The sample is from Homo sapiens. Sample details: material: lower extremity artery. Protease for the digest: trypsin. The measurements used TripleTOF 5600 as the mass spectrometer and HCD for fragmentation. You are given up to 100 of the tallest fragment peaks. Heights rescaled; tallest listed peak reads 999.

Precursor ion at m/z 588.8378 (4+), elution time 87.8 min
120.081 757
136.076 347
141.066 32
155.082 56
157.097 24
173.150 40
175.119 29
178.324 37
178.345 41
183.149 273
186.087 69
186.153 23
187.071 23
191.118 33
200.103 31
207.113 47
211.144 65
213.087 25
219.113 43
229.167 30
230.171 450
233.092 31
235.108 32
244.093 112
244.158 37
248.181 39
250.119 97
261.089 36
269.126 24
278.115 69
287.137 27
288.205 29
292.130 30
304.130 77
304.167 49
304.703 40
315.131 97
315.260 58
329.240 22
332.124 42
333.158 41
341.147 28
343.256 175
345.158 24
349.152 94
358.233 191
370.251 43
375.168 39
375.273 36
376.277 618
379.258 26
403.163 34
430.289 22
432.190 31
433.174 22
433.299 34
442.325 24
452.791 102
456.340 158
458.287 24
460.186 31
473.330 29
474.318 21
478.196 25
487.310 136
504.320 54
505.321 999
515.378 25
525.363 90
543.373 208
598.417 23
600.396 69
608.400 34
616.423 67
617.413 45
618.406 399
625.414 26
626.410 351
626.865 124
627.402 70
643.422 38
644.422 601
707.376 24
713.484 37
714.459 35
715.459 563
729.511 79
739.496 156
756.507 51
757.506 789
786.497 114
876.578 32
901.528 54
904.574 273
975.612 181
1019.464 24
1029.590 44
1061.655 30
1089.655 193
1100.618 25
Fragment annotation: y1 = 376.277 | y2 = 505.321 | y3 = 618.406 | y4 = 715.459 | y4^2 = 358.233 | y5 = 786.497 | y6 = 901.528 | y8 = 1029.590 | y9 = 1100.618 | b1 = 343.256 | b2 = 456.340 | b3 = 543.373 | b4 = 644.422 | b5 = 757.506 | b6 = 904.574 | b7 = 975.612 | b8 = 1089.655 | y2-H2O = 487.310 | y2-H2O^2 = 244.158 | y3-H2O = 600.396 | b3-H2O = 525.363 | b4-H2O = 626.410 | b5-H2O = 739.496 | a1 = 315.260 | a3 = 515.378 | a4 = 616.423 | a5 = 729.511 | a6 = 876.578 | a8 = 1061.655 | internal-PI-CO = 183.149 | internal-AN = 186.087 | internal-AD = 187.071 | internal-FA-CO = 191.118 | internal-AGA = 200.103 | internal-YA-CO = 207.113 | internal-PI = 211.144 | internal-FA = 219.113 | internal-YA = 235.108 | internal-GAD = 244.093 | internal-NY-CO = 250.119 | internal-NY = 278.115 | internal-YAG = 292.130 | internal-AGAD = 315.131 | internal-FAN = 333.158 | internal-ANY = 349.152 | immonium F = 120.081 | immonium Y = 136.076 | cleaved tag = 230.171
Peptide candidates:
- (tmt)-LLSTLFANYAGADAPIEK(tmt): 99%
Molecular formula: C103[13C]8H176N22[15N]2O31 | Explained intensity: 83% | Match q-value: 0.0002 | Species: Homo sapiens | Residues whose order the peaks leave open: G11-A12